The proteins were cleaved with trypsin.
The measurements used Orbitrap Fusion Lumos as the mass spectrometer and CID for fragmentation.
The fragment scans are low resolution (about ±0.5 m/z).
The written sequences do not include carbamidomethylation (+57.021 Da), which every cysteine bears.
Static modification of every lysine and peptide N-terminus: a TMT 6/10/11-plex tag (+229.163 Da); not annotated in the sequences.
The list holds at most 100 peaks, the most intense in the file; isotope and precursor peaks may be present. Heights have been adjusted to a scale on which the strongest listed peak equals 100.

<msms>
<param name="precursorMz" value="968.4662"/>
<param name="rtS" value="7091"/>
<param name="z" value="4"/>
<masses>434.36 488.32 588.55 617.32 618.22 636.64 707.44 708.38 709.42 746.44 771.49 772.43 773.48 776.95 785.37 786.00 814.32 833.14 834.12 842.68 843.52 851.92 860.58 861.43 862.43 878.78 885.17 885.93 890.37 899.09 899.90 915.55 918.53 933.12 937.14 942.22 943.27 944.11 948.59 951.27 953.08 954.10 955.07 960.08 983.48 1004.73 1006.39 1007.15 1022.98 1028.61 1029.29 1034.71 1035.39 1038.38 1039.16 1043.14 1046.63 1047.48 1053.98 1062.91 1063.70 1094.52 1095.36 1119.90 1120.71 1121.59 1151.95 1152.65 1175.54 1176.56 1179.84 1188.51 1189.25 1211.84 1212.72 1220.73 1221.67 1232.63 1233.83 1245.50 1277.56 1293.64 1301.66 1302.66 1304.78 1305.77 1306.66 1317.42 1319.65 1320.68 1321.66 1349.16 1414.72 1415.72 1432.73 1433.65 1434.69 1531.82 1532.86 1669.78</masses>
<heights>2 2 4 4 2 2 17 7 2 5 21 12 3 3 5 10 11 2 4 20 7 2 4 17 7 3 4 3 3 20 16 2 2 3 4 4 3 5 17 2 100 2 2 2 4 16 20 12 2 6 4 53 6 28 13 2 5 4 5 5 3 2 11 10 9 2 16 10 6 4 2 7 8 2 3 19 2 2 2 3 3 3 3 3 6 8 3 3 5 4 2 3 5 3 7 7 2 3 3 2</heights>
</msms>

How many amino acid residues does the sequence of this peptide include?
32 residues.

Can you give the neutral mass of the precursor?
With 1.00728 as the proton mass, (m/z − 1.00728) × 4 = 3869.836 Da.

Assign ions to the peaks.
771.49 → y7
1293.64 → y11
933.12 → y16++
1038.38 → y18++ +PL
1094.52 → y19++ +L
1151.95 → y20++ +N
488.32 → b2 +EE
746.44 → b4 +EE
861.43 → b5 +D
918.53 → b6 +G
1175.54 → b8 +QE
1232.63 → b9 +G
1319.65 → b10 +S
842.68 → b13++ +IHN
899.09 → b14++ +L
772.43 → y7 isotope
862.43 → b5 isotope
1176.56 → b8 isotope
1320.68 → b10 isotope

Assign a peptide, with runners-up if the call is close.
EEEEDGQEGSIHNLPLVTSQRPFYDGPM[+15.9949]PTPR, firm

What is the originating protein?
WD repeat and HMG-box DNA-binding protein 1 (WDHD1, O75717), residues 398 to 429.

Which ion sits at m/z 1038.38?
For m/z 1038.38, the assignment is y18++: the last 18 residues (PLVTSQRPFYDGPMPTPR), charge 2+.

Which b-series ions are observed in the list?
b2, b4, b5, b6, b8, b9, b10, b13 and b14.

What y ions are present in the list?
y7, y11, y16, y18, y19 and y20.